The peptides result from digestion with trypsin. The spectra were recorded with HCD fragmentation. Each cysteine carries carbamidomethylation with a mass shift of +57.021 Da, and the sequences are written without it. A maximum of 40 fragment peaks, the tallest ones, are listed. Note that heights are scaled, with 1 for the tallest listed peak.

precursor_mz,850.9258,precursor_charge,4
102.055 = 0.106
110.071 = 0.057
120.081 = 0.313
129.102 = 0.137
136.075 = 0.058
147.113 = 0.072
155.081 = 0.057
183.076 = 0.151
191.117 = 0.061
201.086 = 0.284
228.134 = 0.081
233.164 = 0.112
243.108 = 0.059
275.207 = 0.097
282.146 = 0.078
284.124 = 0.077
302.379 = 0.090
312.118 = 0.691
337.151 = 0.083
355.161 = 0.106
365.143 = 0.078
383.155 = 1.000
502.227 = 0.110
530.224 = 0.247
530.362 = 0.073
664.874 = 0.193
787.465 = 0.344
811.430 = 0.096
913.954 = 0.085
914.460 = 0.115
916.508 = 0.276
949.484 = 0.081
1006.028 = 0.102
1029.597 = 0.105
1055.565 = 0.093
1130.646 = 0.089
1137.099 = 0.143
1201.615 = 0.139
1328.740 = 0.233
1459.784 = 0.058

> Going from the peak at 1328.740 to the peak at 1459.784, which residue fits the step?
A difference of 131.044 is observed; it matches methionine (M), residue mass 131.040.

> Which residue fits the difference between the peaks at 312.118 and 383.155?
Measured gap 71.037 versus residue mass 71.037: a match to alanine (A).

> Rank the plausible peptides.
- (-17.03)-QAEAFLNNQEYVLAHTEMPTTLEGAEAAIKK: 0.99

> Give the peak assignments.
147.113 = y1 | 275.207 = y2 | 530.362 = y5 | 787.465 = y8 | 916.508 = y9 | 1029.597 = y10 | 1130.646 = y11 | 1328.740 = y13 | 664.874 = y13²⁺ | 1459.784 = y14 | 949.484 = y18²⁺ | 1006.028 = y19²⁺ | 1055.565 = y20²⁺ | 1137.099 = y21²⁺ | 1201.615 = y22²⁺ | 183.076 = b2 | 312.118 = b3 | 383.155 = b4 | 530.224 = b5 | 129.102 = y1-H2O | 365.143 = b4-H2O | 155.081 = a2 | 284.124 = a3 | 355.161 = a4 | 502.227 = a5 | 201.086 = internal-AE | 228.134 = internal-LN | 243.108 = internal-NQ | 102.055 = E immonium | 110.071 = H immonium | 120.081 = F immonium | 136.075 = Y immonium

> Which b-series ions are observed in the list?
b2, b3, b4 and b5.

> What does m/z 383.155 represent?
The ion observed at m/z 383.155 is b4. It represents the first 4 residues (QAEA), charge 1+.

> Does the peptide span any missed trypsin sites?
The missed-cleavage count is 1, with no cut after K30.

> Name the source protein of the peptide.
Spectrin beta chain, non-erythrocytic 1 (Sptbn1, Q62261, Mus musculus), residues 1180 to 1210; the same sequence is also encoded elsewhere (other genes: 1).